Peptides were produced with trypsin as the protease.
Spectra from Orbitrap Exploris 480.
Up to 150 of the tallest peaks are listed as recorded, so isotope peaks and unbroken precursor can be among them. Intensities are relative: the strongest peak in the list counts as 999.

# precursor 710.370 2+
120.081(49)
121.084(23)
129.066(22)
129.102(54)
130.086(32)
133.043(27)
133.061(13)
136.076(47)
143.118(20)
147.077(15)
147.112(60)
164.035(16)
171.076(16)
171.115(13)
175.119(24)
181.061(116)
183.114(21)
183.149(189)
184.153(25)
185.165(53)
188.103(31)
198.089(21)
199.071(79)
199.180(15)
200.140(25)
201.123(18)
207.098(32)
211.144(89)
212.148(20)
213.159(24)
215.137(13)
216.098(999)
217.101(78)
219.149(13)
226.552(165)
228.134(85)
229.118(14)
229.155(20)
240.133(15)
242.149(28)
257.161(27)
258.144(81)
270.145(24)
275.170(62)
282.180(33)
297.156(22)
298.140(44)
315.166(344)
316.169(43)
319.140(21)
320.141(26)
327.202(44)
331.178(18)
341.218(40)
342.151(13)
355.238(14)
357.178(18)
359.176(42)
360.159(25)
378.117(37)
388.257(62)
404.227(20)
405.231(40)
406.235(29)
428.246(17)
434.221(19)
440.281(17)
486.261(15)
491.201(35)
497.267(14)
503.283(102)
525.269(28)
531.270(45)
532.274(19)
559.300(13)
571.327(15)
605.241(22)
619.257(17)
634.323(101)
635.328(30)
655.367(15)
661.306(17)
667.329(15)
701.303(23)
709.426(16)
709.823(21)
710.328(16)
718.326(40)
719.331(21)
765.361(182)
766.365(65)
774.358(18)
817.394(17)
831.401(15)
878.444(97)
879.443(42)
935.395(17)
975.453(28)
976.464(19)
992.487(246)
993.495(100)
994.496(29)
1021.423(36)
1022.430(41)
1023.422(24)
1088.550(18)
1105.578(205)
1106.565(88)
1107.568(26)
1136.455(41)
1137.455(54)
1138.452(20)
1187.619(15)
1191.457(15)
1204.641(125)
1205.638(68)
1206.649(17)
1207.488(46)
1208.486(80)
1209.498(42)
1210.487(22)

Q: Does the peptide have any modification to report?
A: No, nothing to report.

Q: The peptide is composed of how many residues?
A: A total of 12 residues.

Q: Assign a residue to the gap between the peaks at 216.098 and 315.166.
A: A residue mass of 99.068, that of valine (V), matches the observed gap of 99.068.

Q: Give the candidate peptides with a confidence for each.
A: SQVINLMMDLQK, probability 0.99

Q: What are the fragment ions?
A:
129.102,y1-18
130.086,y1-17
147.112,y1
185.165,internal VI-28
188.103,a2
198.089,b2-18
199.071,b2-17
200.140,internal QV-28
201.123,internal DL-28
213.159,internal VI
216.098,b2
217.101,b2 isotope
228.134,internal QV
229.118,internal DL
242.149,internal LQ
257.161,y2-18
258.144,y2-17
275.170,y2
297.156,b3-18
298.140,b3-17
315.166,b3
316.169,b3 isotope
327.202,internal VIN
341.218,internal QVI
357.178,internal DLQ
359.176,internal NLM
360.159,internal MDL
378.117,internal MMD
388.257,y3
428.246,b4
486.261,y4-17
491.201,internal LMMD
503.283,y4
525.269,b5-17
634.323,y5
635.328,y5 isotope
655.367,b6
765.361,y6
766.365,y6 isotope
878.444,y7
879.443,y7 isotope
975.453,y8-17
976.464,y8-17 isotope
992.487,y8
993.495,y8 isotope
994.496,y8 2nd isotope
1088.550,y9-17
1105.578,y9
1187.619,y10-17
1204.641,y10
1205.638,y10 isotope
1206.649,y10 2nd isotope